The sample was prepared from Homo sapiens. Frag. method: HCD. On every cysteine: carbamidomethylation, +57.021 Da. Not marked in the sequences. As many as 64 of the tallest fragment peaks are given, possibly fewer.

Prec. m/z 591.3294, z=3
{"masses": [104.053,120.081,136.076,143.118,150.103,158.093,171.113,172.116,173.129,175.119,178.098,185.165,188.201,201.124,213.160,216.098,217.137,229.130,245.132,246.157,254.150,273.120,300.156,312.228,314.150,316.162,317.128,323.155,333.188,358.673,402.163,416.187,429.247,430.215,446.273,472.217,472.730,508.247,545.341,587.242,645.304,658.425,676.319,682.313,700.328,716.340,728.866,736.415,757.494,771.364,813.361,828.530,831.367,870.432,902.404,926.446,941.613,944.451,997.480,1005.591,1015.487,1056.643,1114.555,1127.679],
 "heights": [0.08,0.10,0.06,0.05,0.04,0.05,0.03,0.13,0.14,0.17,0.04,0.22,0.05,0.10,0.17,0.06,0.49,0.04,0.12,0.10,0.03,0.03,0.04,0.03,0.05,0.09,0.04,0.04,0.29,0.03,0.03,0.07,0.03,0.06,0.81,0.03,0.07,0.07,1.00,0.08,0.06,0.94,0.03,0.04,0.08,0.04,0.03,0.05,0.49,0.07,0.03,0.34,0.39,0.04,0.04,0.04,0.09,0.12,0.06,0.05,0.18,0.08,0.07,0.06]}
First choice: MIGGASQADLAVLVISAR 0.99
Modifications: none; Calculated monoisotopic mass: 1770.9662 Da; Error: +0.1 ppm; Explained intensity: 84%; Order not shown by the fragments: M1-I2, G3-A5, S6-Q7
Peak annotations:
imm M: 104.053
internal-IG-CO: 143.118
y1-NH3: 158.093
internal-IG: 171.113
internal-IS-CO: 173.129
y1: 175.119
internal-VL-CO: 185.165
internal-IS: 201.124
internal-VL: 213.160
internal-SQ: 216.098
a2: 217.137
y2-NH3: 229.130
b2: 245.132
y2: 246.157
internal-GGAS: 273.120
internal-ADL: 300.156
internal-VLV: 312.228
y3-NH3: 316.162
y3: 333.188
internal-SQAD: 402.163
y4-NH3: 429.247
b5: 430.215
y4: 446.273
y5: 545.341
b7: 645.304
y6: 658.425
b8: 716.340
y7: 757.494
b9-H2O: 813.361
y8: 828.530
b9: 831.367
b10-H2O: 926.446
y9: 941.613
b10: 944.451
b11-H2O: 997.480
b11: 1015.487
y10: 1056.643
b12: 1114.555
y11: 1127.679